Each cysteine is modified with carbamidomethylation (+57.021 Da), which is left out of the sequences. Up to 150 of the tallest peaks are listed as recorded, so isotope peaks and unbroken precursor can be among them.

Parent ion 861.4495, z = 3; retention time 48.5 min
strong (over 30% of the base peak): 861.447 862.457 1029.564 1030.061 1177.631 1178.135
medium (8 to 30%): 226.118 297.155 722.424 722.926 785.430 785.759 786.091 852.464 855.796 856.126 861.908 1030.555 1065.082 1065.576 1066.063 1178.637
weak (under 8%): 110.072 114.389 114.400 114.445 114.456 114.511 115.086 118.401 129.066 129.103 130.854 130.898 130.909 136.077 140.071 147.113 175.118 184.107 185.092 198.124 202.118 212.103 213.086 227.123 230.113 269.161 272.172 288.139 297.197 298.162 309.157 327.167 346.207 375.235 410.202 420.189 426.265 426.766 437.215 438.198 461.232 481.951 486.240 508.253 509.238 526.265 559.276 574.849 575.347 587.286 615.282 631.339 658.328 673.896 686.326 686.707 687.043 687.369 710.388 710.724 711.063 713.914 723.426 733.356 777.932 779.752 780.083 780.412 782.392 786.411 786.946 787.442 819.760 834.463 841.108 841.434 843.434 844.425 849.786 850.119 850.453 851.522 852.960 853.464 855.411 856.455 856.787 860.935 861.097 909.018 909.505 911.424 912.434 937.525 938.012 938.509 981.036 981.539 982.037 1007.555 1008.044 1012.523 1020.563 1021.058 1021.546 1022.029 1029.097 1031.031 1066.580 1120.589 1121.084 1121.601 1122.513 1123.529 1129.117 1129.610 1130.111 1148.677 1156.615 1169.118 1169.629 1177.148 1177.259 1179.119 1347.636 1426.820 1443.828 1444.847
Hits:
- (pyro)-QTP(ox)QAPSGLMEPPTPVTPVVQRPR (fairly confident, 90%)
- (pyro)-QTPQAP(ox)SGLMEPPTPVTPVVQRPR (doubtful, 5%)
Formula: C113H184N32O35S | Calculated mass: 2581.3323 Da | Error: -2.2 ppm | Explained intensity: 53% | Bonds covered: 15 of 23 | From protein: Synapsin-3 (Syn3, Q8JZP2) | Taxon: Mus musculus | Neutral mass: 2581.327 Da
Identified fragments, taking the likeliest candidate: 175.118: y1; 185.092: a2; 213.086: b2; 272.172: y2; 297.155: int. QAP; 298.162: int. QAP iso1; 410.202: int. P(ox)QAP; 426.265: y7++; 426.766: y7++ iso1; 486.240: int. PSGLM; 574.849: y10++; 575.347: y10++ iso1; 615.282: int. PSGLME; 673.896: y12++; 713.914: y13-NH3++; 722.424: y13++; 722.926: y13++ iso1; 723.426: y13++ iso2; 777.932: y14-H2O++; 786.946: y14++; 787.442: y14++ iso1; 851.522: y7; 852.464: y15++; 852.960: y15++ iso1; 853.464: y15++ iso2; 861.447: parent+++; 909.018: y16++; 937.525: y17++; 981.036: y18++; 981.539: y18++ iso1; 982.037: y18++ iso2; 1020.563: y19-H2O++; 1021.058: y19-NH3++; 1029.564: y19++; 1030.061: y19++ iso1; 1030.555: y19++ iso2; 1065.082: y20++; 1065.576: y20++ iso1; 1120.589: y21-NH3++; 1121.084: y21-NH3++ iso1; 1129.117: y21++; 1129.610: y21++ iso1; 1130.111: y21++ iso2; 1148.677: y10; 1426.820: y13-NH3; 1443.828: y13

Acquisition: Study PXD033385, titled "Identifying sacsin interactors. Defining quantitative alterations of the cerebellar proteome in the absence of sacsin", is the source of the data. Species in the dataset: Homo sapiens and Mus musculus. Conditions of this sample: strain: C57BL/6; material: cerebellum; genotype: wild type; extract: whole tissue lysate (8 M urea); method: Orbitrap Exploris 480. Proteins were digested with trypsin. Fragmentation technique: HCD.